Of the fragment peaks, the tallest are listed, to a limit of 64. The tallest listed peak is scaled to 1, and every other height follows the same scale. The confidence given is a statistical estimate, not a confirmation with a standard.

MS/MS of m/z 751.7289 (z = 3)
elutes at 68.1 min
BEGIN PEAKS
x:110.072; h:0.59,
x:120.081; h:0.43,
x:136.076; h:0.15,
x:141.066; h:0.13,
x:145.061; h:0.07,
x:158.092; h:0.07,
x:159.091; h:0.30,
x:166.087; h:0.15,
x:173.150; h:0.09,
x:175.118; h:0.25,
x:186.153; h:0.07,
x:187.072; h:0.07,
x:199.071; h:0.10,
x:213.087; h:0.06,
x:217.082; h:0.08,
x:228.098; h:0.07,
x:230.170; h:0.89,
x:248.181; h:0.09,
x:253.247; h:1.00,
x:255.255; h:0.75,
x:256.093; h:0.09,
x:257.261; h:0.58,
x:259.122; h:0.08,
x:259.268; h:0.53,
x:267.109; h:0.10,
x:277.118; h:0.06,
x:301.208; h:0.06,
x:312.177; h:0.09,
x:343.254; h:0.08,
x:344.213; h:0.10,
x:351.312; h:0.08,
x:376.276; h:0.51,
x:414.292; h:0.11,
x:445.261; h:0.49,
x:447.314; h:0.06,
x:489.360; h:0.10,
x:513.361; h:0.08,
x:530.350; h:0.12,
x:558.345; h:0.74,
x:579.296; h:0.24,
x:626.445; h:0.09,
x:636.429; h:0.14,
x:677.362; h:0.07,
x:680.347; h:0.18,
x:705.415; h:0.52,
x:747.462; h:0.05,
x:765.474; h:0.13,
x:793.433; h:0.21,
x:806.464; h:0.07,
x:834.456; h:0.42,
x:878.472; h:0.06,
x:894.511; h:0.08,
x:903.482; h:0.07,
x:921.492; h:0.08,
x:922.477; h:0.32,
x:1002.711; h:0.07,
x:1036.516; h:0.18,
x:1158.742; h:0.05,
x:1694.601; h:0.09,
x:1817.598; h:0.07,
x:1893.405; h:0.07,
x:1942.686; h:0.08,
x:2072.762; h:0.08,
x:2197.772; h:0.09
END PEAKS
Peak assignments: 376.276 y1, 489.360 y2, 636.429 y3, 765.474 y4, 894.511 y5, 579.296 b3, 680.347 b4, 793.433 b5, 922.477 b6, 1036.516 b7, 747.462 y4-18, 110.072 H immonium, 120.081 F immonium, 159.091 W immonium, 230.170 tag ion
Best candidate: [+229.1629]-SFDTLENWHEEFLK[+229.1629]
Certainty: very strong
Could also be: none
Modifications: a TMT 6/10/11-plex tag on the N-terminus and a TMT 6/10/11-plex tag on K14
Formula: C99[13C]8H155N21[15N]2O30
Calculated mass: 2252.1519 Da
Backbone bonds with an ion: 10 of 13

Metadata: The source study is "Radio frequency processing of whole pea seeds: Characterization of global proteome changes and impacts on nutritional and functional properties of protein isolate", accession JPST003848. The sample was sourced from Lathyrus oleraceus subsp. oleraceus. Conditions of this sample: material: seed protein isolate. The digesting enzyme was trypsin. Spectra were acquired on Q Exactive.